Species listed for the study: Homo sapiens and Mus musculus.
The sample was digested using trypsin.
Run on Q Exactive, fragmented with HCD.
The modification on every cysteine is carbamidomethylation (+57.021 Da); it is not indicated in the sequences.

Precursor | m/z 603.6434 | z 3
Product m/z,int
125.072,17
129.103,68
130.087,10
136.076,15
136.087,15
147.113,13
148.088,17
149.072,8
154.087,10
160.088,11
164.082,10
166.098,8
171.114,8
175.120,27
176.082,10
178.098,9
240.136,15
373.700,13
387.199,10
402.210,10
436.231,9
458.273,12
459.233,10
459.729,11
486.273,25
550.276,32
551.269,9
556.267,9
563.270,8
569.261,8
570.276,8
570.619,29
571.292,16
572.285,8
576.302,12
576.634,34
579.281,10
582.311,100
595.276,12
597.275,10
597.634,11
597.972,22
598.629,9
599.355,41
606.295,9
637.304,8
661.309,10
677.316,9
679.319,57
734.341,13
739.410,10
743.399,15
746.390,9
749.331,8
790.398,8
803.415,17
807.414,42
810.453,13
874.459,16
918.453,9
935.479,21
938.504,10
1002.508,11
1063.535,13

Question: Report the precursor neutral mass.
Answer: In daltons, 1807.908, from (m/z − 1.00728) × 3.

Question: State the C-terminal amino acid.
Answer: Arginine, i.e. R.

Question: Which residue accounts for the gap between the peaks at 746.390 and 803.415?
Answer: Gap: 57.025 | Match: glycine (G) | Residue mass: 57.021

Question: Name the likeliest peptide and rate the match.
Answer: RTEVLM[Oxidation]GAQKENFNR
Estimated probability: 0.99

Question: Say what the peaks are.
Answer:
175.120 → y1
373.700 → b6^2+
387.199 → b3
402.210 → b7^2+
436.231 → y3
458.273 → a4
459.233 → y7-18^2+
459.729 → y7-17^2+
486.273 → b4
550.276 → y4
582.311 → p-64^3+
597.275 → y10-17^2+
597.634 → p-18^3+
597.972 → p-17^3+
599.355 → b5
661.309 → y5-18
679.319 → y5
739.410 → b7-64
746.390 → b6
790.398 → y6-17
803.415 → b7
807.414 → y6
810.453 → b8-64
874.459 → b8
918.453 → y7-17
935.479 → y7
1002.508 → b9
1063.535 → y9

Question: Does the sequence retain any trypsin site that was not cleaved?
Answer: The chain stayed uncut after R1 and K10, which makes 2.

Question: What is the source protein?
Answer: Laminin subunit beta-2 (Lamb2, Q61292, Mus musculus), residues 1368 to 1382.

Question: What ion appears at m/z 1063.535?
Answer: The ion y9 accounts for m/z 1063.535: the last 9 residues (GAQKENFNR), charge 1+.

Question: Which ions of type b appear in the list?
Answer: b3, b4, b5, b6, b7, b8 and b9.